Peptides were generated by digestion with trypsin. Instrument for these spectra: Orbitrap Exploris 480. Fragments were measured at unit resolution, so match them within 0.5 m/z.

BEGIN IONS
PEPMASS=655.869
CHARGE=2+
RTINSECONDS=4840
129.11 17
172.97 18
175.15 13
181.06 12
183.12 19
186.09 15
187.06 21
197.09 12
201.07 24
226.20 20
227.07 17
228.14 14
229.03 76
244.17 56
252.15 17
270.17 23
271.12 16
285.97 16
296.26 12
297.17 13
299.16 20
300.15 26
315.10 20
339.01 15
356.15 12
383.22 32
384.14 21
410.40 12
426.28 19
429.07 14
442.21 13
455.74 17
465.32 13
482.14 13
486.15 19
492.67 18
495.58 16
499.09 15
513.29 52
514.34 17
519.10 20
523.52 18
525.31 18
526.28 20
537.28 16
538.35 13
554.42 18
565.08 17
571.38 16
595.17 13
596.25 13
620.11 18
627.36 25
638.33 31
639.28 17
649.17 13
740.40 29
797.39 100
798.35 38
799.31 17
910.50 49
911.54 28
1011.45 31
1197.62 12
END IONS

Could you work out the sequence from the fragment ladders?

For precursor m/z 655.869 and charge 2+: neutral mass 1309.723 Da.

y ions in order from the C-terminus, measured from water plus a proton (19.018):
y2 244.17: +225.15 = maybe K/Q + P; order not shown
y3 315.10: +70.93 = A
y5 513.29: +198.19 = maybe P + T, or V + V; order not shown
y6 627.36: +114.07 = N
y7 740.40: +113.04 = L/I
y8 797.39: +56.99 = G
y9 910.50: +113.11 = L/I
y10 1011.45: +100.95 = T
y(n) 1197.62: +186.17 = maybe W, or A + D, or E + G, or S + V; order not shown
How far from the last y ion to MH+? 113.11 = L/I

b series (read from the N-terminus; start 1.007, a proton):
b2 229.03: +228.02 = maybe D + L/I, or E + V, or M + P, or N + N; order not shown
b3 300.15: +71.12 = A
b(n) 571.38: +271.23 = maybe D + R; order not shown

Given the precursor mass, the b ion at 229.03 and the y ion at 1197.62 break bonds that are 114.91 apart: D

That gives LDATLGLN[198.19]A[225.15]; these steps do not settle the rest. Any L could be I.

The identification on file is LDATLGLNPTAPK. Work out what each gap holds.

Gap 198.19 -> PT (198.100)
Gap 225.15 -> PK (225.148)
Peptide mass: 1309.724 Da (calculated).

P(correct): 0.99
Explained peaks:
129.11: y1-H2O
201.07: a2
226.20: y2-H2O
229.03: b2
244.17: y2
297.17: y3-H2O
300.15: b3
315.10: y3
383.22: b4-H2O
455.74: y9++
513.29: y5
571.38: b6
627.36: y6
740.40: y7
797.39: y8
910.50: y9
911.54: y9 isotope
1011.45: y10
1197.62: y12